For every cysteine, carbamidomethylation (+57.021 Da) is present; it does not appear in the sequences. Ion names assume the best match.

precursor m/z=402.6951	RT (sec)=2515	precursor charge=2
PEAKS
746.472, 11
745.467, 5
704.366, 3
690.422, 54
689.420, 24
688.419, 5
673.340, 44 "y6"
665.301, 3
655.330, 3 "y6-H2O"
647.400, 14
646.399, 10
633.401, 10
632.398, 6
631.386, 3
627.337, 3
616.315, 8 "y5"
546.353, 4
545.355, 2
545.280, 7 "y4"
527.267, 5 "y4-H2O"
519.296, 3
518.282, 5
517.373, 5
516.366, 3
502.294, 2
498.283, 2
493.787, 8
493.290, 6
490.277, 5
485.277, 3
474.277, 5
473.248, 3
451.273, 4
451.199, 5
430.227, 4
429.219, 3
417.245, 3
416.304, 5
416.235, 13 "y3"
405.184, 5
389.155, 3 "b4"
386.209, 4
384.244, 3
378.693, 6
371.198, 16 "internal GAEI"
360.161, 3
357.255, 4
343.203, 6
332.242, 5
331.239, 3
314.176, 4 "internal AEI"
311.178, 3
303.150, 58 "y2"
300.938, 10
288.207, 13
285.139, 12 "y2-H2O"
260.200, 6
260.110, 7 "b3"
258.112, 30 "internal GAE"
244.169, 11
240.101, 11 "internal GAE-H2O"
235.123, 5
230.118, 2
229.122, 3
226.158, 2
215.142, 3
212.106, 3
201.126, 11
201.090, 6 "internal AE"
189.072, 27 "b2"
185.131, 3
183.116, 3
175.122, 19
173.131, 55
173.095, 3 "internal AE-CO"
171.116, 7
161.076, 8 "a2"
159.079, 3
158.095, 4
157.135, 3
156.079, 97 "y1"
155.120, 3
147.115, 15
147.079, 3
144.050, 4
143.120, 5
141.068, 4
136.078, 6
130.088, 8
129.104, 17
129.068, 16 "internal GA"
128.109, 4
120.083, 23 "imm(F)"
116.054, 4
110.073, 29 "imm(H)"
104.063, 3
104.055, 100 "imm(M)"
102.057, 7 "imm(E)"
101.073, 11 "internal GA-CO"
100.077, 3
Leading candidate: MGAEIFH (99%)
PTMs: none
Elemental formula: C36H53N9O10S
Mass error: +14.9 ppm
Explained intensity: 52%
Backbone bonds with an ion: 6 of 6
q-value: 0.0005
Protein: Enolase (eno, A0A1D2K5L8)
Protein positions: 181-187
Protein's organism: Brochothrix thermosphacta
Neutral mass: 803.376 Da
Termini: one end was not made by the enzyme
Residues whose order the peaks leave open: none

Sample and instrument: Recorded for this sample: material: bacterial cells; medium: meat simulation medium; time: exponential growth phase. For digestion, trypsin was used. Spectra were recorded on Q Exactive HF-X using HCD fragmentation.